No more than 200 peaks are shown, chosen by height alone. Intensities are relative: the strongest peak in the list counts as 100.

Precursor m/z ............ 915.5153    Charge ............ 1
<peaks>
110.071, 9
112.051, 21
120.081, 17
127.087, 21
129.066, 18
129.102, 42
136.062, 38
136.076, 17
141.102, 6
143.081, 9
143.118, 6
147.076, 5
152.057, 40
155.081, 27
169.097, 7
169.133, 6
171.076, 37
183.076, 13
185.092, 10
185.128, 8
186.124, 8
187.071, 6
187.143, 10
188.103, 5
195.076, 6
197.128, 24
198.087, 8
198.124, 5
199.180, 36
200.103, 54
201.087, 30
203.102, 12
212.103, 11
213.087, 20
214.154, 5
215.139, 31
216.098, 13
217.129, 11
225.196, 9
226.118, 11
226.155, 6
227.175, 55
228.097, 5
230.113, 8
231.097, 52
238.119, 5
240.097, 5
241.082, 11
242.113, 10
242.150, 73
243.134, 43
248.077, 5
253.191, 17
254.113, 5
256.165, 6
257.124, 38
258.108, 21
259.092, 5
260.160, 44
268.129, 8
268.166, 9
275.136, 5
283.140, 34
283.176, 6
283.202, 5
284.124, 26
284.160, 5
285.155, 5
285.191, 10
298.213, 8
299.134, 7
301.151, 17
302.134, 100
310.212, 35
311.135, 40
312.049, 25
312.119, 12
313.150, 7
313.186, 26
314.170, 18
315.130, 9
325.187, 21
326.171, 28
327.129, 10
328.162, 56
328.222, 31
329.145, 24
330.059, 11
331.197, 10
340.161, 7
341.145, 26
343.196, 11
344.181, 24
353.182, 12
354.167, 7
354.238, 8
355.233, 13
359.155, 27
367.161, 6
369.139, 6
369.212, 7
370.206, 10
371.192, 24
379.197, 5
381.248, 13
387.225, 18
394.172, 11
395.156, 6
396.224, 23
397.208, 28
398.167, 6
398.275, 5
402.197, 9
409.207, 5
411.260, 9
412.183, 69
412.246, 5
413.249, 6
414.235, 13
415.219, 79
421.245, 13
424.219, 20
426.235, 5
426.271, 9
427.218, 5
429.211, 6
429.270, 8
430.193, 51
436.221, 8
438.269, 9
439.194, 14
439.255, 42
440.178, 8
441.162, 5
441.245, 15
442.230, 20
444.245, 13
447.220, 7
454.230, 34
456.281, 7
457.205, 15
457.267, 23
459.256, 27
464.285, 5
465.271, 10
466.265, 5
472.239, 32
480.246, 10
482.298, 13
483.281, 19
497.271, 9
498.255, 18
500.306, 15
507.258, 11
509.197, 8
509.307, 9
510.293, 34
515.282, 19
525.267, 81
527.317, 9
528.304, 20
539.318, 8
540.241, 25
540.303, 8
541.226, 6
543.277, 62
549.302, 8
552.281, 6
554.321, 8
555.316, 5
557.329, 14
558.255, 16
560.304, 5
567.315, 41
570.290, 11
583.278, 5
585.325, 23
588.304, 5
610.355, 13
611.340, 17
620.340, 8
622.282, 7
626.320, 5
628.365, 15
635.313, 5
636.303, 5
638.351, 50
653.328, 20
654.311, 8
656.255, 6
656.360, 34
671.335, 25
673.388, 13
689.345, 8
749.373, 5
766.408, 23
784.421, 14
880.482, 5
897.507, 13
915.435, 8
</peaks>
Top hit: ILTEAGAQL (0.99)
Modifications: none
Elemental formula: C40H70N10O14
Error: +0.8 ppm
Explained intensity: 36%
Cleavages seen: 7 of 8
Protein: Sialoadhesin (SIGLEC1, Q9BZZ2)
Observed mass: 914.508 Da
Identified fragments: 199.180 a2; 200.103 int AGA; 227.175 b2; 240.097 int EAG-H2O; 242.150 y2-H2O; 257.124 int GAQ; 258.108 int EAG; 260.160 y2; 284.124 int TEA-H2O; 302.134 int TEA; 313.186 y3-H2O; 326.171 int LTE-H2O; 328.162 int AGAQ; 328.222 b3; 329.145 int EAGA; 331.197 y3; 344.181 int LTE; 359.155 int TEAG; 370.206 y4-H2O; 371.192 y4-NH3; 415.219 int LTEA; 429.270 a4; 439.255 b4-H2O; 442.230 y5-NH3; 457.267 b4; 459.256 y5; 500.306 a5; 510.293 b5-H2O; 528.304 b5; 557.329 a6; 567.315 b6-H2O; 570.290 y6-H2O; 585.325 b6; 588.304 y6; 628.365 a7; 638.351 b7-H2O; 656.360 b7; 671.335 y7-H2O; 689.345 y7; 766.408 b8-H2O; 784.421 b8; 897.507 parent-H2O

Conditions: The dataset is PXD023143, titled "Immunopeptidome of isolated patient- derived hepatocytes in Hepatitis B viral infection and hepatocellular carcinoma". The sample analysed here came from Homo sapiens. The study maps HLA class I peptides presented by primary hepatocytes isolated from liver tissue of patients with HBV infection and/or hepatocellular carcinoma, to find HBV-derived and tumour-associated antigen peptides for immunotherapy. Hepatocytes from tumour-free and tumour tissues were isolated without perfusion, HLA-I complexes were immunoprecipitated, and the eluted peptides were identified by LC-MS/MS. Conditions of this sample: extract: HLA-I bound peptides (immunoprecipitation). The experiment did not involve protease digestion of the sample. Instrument and fragmentation method: Orbitrap Fusion Lumos, HCD.